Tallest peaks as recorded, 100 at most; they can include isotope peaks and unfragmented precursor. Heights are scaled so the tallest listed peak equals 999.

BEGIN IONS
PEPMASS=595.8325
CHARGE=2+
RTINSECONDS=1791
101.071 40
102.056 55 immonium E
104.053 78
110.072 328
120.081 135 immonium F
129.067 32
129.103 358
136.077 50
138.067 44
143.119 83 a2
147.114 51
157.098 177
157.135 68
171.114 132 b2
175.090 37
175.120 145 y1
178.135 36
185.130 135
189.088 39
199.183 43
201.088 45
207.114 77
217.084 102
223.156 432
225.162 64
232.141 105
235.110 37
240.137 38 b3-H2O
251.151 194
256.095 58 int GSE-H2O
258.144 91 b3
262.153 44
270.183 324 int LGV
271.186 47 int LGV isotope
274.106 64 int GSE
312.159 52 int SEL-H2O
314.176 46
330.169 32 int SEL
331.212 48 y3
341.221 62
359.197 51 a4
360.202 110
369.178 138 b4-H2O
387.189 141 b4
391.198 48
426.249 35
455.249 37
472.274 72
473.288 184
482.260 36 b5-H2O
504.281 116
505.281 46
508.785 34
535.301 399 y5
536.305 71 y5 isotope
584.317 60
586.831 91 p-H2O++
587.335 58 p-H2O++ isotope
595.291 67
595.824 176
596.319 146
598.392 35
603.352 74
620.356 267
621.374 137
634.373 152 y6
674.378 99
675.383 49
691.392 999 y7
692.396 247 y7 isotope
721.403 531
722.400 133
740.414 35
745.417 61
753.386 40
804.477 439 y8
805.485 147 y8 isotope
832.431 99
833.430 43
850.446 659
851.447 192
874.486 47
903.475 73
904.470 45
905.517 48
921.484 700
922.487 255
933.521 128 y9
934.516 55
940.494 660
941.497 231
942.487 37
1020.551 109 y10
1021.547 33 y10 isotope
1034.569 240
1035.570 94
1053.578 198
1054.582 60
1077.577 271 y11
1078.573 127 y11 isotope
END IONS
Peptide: LGSELGVGFGVR
Match confidence: 99%
PTMs: none; Theoretical neutral mass: 1189.6455 Da; Precursor mass error: +4.1 ppm; Share of listed intensity explained: 35%; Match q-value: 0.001; Measured neutral mass: 1189.650 Da; Residues whose order the peaks leave open: G8-F9, G10-V11

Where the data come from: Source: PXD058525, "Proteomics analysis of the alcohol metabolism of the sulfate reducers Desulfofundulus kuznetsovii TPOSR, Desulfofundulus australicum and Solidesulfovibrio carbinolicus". Sample details: material: cells; genotype: wild type; treatment: electron donor: methanol; dose: 20 mM; medium: sulfate basal medium with cobalt and vitamin B12; time: mid-exponential phase. Digestion enzyme: trypsin. Recorded with HCD fragmentation (instrument: Orbitrap Exploris 480).